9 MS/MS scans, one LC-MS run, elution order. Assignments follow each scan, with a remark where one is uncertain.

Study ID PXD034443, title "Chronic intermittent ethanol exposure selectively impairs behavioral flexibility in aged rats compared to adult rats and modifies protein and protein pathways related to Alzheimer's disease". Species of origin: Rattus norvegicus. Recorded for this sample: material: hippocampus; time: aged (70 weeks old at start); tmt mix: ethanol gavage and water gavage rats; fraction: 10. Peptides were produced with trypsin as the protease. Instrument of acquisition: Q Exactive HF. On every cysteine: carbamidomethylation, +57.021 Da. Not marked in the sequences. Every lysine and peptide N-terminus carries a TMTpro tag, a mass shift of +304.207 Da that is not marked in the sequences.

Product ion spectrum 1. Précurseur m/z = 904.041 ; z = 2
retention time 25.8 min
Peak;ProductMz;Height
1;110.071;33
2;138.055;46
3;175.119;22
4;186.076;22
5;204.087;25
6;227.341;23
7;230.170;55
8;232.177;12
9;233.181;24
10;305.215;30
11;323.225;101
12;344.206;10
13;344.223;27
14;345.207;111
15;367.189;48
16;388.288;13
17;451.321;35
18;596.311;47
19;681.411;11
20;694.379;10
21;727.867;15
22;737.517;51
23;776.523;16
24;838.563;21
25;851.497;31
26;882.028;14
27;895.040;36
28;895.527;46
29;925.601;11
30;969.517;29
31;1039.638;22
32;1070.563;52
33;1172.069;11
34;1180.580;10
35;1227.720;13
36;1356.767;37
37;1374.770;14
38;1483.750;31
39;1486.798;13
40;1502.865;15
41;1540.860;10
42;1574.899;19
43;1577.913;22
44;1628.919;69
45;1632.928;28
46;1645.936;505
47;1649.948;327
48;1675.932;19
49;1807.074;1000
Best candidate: KTSNSTEK (high)
Explained intensity: 44%; Cleavages seen: 7 of 7; Protein match: Isoform 4 of Breast carcinoma-amplified sequence 1 homolog (Bcas1, Q3ZB98-4); Measured neutral mass: 1806.067 Da
Assigned peaks:
whole tag 305.215
y1 451.321
y3 681.411
b1 737.517
b2 838.563
p-H2O^2+ 895.040
p-NH3^2+ 895.527
b3 925.601
y6 969.517
b4 1039.638
y7 1070.563
b6 1227.720
b7 1356.767
p 1807.074

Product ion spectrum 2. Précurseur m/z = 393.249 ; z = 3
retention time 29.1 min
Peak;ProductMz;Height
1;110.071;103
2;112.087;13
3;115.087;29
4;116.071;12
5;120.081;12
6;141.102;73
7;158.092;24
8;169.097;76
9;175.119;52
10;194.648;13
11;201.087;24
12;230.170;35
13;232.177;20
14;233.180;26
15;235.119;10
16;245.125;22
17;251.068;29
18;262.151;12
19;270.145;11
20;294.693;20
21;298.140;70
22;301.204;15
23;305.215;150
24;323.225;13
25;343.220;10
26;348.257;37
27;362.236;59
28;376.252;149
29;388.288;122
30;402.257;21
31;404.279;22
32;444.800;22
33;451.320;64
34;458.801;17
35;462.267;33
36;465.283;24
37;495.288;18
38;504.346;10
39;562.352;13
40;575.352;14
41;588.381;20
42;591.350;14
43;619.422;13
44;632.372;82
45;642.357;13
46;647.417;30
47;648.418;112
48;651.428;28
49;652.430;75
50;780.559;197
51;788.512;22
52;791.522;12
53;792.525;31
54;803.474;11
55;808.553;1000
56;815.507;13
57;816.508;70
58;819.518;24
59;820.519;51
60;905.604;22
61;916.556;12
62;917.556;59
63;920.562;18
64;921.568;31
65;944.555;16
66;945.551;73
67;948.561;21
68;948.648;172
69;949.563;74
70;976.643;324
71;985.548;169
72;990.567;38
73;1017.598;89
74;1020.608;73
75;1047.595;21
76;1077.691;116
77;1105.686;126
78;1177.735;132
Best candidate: GIATRLSR (moderate) or GLTALRSR (very low)
Measured neutral mass: 1176.725 Da
Assigned peaks (top candidate):
R-NH3 immonium 112.087
y1-NH3 158.092
y1 175.119
y2-NH3 245.125
y2 262.151
whole tag 305.215
b1 362.236
b5^2+ 402.257
b6^2+ 458.801
y7 816.508
p 1177.735

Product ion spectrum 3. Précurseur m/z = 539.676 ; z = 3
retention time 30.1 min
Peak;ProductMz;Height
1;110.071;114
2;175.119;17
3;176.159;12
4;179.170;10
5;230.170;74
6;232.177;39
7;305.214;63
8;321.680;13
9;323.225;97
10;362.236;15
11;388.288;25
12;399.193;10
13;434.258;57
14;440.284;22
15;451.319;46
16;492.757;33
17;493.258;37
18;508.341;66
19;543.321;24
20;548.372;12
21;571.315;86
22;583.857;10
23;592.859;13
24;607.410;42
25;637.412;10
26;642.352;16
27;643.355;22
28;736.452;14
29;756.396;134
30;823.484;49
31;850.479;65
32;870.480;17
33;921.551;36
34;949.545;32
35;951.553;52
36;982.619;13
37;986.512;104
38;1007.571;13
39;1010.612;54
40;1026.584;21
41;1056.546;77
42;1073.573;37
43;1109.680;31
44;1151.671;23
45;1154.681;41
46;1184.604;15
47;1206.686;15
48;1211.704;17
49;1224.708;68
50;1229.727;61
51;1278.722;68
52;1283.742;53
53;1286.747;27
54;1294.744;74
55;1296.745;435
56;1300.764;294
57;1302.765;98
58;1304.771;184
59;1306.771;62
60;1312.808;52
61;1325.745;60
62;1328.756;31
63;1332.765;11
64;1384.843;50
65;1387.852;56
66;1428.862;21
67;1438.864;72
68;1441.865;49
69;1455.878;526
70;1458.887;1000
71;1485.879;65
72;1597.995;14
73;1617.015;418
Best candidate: GKSEVGK (high)
Explained intensity: 14%; Cleavages seen: 6 of 6; Measured neutral mass: 1616.006 Da
Assigned peaks:
whole tag 305.214
b1 362.236
y1 451.319
y2 508.341
b6^2+ 583.857
y3 607.410
y4 736.452
y5 823.484
a4 982.619
b4 1010.612
b5 1109.680
p 1617.015

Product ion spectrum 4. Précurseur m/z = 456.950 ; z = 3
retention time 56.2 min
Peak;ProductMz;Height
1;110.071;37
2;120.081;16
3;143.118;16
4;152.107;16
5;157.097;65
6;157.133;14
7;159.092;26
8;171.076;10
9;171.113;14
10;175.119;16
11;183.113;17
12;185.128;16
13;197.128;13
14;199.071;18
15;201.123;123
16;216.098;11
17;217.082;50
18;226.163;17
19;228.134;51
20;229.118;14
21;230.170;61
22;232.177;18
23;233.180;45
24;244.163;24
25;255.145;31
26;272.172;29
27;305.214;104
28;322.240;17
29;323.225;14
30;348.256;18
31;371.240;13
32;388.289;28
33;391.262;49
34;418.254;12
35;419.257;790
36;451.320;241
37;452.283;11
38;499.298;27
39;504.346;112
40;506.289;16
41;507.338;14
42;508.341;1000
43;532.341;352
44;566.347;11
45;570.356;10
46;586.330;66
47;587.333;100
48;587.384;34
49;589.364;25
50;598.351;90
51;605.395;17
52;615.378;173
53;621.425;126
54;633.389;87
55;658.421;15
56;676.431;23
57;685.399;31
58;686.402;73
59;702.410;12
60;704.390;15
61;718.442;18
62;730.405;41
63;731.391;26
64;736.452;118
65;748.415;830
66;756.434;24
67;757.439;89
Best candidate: NLTDLGK (very high)
Explained intensity: 77%; Cleavages seen: 6 of 6; Protein match: Synaptosomal-associated protein 25 (Snap25, P60881); Measured neutral mass: 1367.828 Da
Assigned peaks:
internal LG-CO 143.118
internal LG 171.113
internal TD-H2O 199.071
internal DL-CO 201.123
internal TD 217.082
y1^2+ 226.163
internal DL 229.118
whole tag 305.214
a1 391.262
b1 419.257
y1 451.320
a2 504.346
y2 508.341
b2 532.341
a3 605.395
b3-H2O 615.378
y3 621.425
b3 633.389
y4-H2O 718.442
b4-H2O 730.405
b4-NH3 731.391
y4 736.452
b4 748.415

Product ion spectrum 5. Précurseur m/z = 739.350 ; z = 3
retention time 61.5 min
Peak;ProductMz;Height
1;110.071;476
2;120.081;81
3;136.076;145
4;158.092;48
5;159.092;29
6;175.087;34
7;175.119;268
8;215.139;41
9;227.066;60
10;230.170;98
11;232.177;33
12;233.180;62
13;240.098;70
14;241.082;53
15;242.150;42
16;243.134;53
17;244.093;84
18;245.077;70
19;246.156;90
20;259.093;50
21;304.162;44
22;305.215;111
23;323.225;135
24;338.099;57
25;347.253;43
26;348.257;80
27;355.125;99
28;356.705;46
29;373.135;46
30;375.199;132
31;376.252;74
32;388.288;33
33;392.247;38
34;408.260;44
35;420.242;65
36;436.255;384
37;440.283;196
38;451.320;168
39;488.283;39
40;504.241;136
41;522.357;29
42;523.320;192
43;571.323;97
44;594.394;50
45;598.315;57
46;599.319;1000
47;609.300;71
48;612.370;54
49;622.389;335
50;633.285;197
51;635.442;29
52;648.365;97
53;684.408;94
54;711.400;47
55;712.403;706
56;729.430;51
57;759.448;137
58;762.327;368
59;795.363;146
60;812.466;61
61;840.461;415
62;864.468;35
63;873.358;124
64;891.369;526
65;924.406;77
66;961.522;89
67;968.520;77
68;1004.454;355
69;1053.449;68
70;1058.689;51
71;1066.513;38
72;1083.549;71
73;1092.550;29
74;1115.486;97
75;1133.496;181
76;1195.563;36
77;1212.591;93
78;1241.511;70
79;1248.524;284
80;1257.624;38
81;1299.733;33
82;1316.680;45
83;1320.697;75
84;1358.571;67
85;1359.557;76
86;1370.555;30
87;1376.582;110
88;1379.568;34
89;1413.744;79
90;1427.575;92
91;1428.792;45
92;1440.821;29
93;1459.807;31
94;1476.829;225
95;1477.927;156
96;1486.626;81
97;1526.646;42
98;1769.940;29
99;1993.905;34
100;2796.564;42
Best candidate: MYLQQDELEEEEAER (very high)
Explained intensity: 60%; Cleavages seen: 14 of 14; Measured neutral mass: 2215.028 Da
Assigned peaks:
Y immonium 136.076
y1-NH3 158.092
y1 175.119
internal EL-CO 215.139
internal DE-H2O 227.066
internal EE-H2O 241.082
internal LQ 242.150
internal EL 243.134
internal QD 244.093
internal DE 245.077
internal EE 259.093
y2 304.162
whole tag 305.215
internal QDE-H2O 355.125
internal QDE 373.135
y3 375.199
a1 408.260
b1 436.255
y4 504.241
a2 571.323
b2 599.319
y5 633.285
a3 684.408
b3 712.403
y6 762.327
a4 812.466
b4 840.461
y7-H2O 873.358
y7 891.369
b5 968.520
y8 1004.454
b6-NH3 1066.513
b6 1083.549
y9-H2O 1115.486
y9 1133.496
b7-NH3 1195.563
b7 1212.591
y10 1248.524
y11-H2O 1358.571
y11-NH3 1359.557
y11 1376.582
y12-H2O 1486.626

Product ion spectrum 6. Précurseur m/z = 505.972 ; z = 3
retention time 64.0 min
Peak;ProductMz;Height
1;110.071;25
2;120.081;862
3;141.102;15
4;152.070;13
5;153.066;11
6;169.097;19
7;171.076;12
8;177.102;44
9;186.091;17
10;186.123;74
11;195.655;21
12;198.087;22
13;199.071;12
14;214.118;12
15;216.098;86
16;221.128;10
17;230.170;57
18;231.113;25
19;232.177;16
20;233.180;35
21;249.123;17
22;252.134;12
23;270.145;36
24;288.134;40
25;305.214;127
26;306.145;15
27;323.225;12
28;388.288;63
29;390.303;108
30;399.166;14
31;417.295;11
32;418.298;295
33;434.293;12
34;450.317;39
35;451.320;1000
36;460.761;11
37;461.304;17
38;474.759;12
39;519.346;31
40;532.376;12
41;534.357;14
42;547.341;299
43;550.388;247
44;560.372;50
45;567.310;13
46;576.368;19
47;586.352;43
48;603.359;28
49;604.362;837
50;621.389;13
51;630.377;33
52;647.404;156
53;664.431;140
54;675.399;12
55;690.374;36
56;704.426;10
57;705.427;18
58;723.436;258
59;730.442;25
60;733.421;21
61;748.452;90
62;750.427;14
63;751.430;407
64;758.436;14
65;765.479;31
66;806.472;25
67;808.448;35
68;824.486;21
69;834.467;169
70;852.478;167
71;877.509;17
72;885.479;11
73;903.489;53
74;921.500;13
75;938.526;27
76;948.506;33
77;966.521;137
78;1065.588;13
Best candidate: IEGFTNVK (very high)
Explained intensity: 86%; Cleavages seen: 7 of 7; Protein match: PDZ domain-containing protein GIPC1 (Gipc1, Q9Z254); Measured neutral mass: 1514.894 Da
Assigned peaks:
F immonium 120.081
internal NV-CO 186.123
internal TN-H2O 198.087
internal NV 214.118
internal TN 216.098
internal FT-CO 221.128
internal FT-H2O 231.113
internal FT 249.123
internal GFT-H2O 288.134
whole tag 305.214
internal GFT 306.145
a1 390.303
b1 418.298
y1-NH3 434.293
y1 451.320
a2 519.346
y2-H2O 532.376
b2 547.341
y2 550.388
a3 576.368
b3-H2O 586.352
b3 604.362
y3-NH3 647.404
y3 664.431
a4 723.436
b4-H2O 733.421
y4-NH3 748.452
b4 751.430
y4 765.479
a5 824.486
b5-H2O 834.467
b5 852.478
a6 938.526
b6-H2O 948.506
b6 966.521
b7 1065.588

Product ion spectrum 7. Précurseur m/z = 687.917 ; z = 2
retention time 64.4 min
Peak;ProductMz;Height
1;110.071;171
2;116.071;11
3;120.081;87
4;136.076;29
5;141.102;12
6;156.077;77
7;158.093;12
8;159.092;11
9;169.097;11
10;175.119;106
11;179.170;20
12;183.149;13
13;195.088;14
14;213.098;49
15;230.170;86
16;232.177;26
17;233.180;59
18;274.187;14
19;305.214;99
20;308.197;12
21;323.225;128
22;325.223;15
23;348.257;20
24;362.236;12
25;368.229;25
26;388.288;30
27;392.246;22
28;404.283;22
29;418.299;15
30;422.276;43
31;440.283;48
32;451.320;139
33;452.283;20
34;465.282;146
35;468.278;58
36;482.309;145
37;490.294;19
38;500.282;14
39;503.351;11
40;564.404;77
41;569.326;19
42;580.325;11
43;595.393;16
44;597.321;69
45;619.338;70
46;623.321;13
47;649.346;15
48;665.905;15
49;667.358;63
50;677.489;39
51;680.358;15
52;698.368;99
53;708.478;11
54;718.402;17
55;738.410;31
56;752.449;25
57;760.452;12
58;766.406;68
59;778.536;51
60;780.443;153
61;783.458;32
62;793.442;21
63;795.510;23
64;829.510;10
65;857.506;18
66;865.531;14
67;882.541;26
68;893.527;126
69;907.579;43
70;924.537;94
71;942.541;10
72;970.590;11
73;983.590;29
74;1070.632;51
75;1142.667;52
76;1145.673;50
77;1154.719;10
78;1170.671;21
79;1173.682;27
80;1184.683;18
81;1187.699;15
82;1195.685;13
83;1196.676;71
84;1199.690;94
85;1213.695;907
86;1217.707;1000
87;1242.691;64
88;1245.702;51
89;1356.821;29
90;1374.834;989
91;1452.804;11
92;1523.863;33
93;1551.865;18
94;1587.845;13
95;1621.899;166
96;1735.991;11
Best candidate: STSSLIPPIR (high)
Explained intensity: 30%; Cleavages seen: 7 of 9; Measured neutral mass: 1373.819 Da
Assigned peaks:
y1-NH3 158.093
y1 175.119
whole tag 305.214
y3-NH3 368.229
b1 392.246
y4-NH3 465.282
y4 482.309
b3 580.325
y5 595.393
b4-H2O 649.346
b4 667.358
y6 708.478
a5 752.449
b5 780.443
y7 795.510
a6 865.531
y8 882.541
b6 893.527
y9 983.590
p 1374.834

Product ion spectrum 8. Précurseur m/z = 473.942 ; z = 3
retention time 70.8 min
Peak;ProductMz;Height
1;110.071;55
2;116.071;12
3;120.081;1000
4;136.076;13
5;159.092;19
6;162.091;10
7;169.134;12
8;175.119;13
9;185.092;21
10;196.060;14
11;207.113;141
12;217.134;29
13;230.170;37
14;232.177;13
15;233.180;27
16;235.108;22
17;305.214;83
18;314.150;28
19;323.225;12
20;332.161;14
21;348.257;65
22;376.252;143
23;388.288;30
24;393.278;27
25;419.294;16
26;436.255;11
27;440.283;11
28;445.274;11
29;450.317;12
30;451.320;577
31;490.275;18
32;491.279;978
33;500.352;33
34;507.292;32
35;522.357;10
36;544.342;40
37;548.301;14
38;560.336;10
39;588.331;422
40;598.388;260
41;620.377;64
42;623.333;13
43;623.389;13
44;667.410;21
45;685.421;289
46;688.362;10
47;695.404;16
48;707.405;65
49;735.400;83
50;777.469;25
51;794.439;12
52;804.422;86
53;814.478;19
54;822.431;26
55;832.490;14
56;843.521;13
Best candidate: ADPFSFK (very high)
Explained intensity: 86%; Cleavages seen: 6 of 6; Measured neutral mass: 1418.804 Da
Assigned peaks:
F immonium 120.081
internal FS-CO 207.113
internal FS 235.108
whole tag 305.214
internal PFS-H2O 314.150
internal PFS 332.161
a1 348.257
b1 376.252
y1 451.320
b2 491.279
a3 560.336
b3 588.331
y2 598.388
y3-H2O 667.410
y3 685.421
a4 707.405
b4 735.400
a5 794.439
b5-H2O 804.422
y4-H2O 814.478
b5 822.431
y4 832.490

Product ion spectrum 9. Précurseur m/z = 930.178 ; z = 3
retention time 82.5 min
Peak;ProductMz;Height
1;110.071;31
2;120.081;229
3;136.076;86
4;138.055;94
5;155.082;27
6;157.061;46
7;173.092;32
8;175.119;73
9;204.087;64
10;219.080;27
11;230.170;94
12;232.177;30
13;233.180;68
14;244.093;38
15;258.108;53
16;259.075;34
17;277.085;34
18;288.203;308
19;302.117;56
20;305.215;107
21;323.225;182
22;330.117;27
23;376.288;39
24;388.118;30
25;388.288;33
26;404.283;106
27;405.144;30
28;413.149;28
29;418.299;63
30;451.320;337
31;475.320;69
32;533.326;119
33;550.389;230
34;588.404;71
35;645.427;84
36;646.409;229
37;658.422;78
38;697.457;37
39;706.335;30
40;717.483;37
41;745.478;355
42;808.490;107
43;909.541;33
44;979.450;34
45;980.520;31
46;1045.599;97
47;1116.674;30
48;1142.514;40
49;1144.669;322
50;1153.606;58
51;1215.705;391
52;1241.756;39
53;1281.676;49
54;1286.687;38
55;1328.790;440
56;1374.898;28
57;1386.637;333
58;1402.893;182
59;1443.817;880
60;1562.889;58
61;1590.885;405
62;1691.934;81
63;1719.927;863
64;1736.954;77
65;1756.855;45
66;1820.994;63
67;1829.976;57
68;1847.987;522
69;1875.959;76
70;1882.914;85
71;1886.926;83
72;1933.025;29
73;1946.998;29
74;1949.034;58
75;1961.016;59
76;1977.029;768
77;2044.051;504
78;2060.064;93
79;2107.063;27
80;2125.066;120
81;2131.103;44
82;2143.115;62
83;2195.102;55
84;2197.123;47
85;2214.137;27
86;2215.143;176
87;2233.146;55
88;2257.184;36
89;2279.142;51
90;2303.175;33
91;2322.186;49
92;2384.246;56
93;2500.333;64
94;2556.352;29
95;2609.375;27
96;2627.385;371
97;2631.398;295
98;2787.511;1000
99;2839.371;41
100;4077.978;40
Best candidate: VELVPAGKPFYCLSSEDLR (very high)
Explained intensity: 23%; Cleavages seen: 12 of 18; Protein match: Activin receptor type-1B (Acvr1b, P80202); Measured neutral mass: 2787.512 Da
Assigned peaks:
F immonium 120.081
Y immonium 136.076
y1 175.119
y2 288.203
whole tag 305.215
a1 376.288
b1 404.283
b2 533.326
b3 646.409
internal PAGK 658.422
y6 706.335
a4 717.483
b4 745.478
y8 979.450
y9 1142.514
a8 1374.898
y11 1386.637
b8 1402.893
y13 1875.959
y14 1946.998
y15 2044.051
y16 2143.115